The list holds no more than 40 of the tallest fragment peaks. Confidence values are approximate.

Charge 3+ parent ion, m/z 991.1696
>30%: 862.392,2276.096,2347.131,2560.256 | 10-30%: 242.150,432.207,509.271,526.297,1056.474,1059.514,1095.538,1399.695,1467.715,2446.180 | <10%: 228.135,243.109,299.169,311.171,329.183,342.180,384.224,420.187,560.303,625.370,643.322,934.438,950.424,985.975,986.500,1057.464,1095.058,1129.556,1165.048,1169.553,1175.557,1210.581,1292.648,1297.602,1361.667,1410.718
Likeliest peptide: VALQNVASAFNEFLGLQLH[+57.0215]PSSTEEGR
Reliability: weak
Fragment annotation: y21 at 2347.131 | y8 at 862.392 | y20 at 2276.096 | y23 at 2560.256 | y18++ at 1059.514 | internal LQ at 242.150 | y9 at 1056.474 | b5-NH3 at 509.271 | y22 at 2446.180 | b5 at 526.297 | y13 at 1467.715 | y11 at 1297.602 | internal SAFN at 420.187 | y10 at 1169.553 | y20-H2O++ at 1129.556 | internal GLQ at 299.169 | b6 at 625.370 | internal VASA at 329.183 | b20-H2O++ at 1095.058 | y17++ at 985.975 | internal QN at 243.109 | b25-H2O++ at 1361.667 | y12 at 1410.718 | y21-H2O++ at 1165.048

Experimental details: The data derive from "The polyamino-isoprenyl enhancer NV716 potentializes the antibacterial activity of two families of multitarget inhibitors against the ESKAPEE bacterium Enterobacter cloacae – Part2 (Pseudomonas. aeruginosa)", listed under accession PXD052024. Origin (species): Pseudomonas aeruginosa BWHPSA046. Conditions of this sample: strain: PAO1; material: total cell lysate; extract: streptavidin enrichment of desthiobiotin-clicked proteins. Enzymatic digestion was performed using trypsin. The mass spectrometer was Q Exactive Plus. Fragment peaks have been charge-reduced to 1+ wherever their charge could be determined.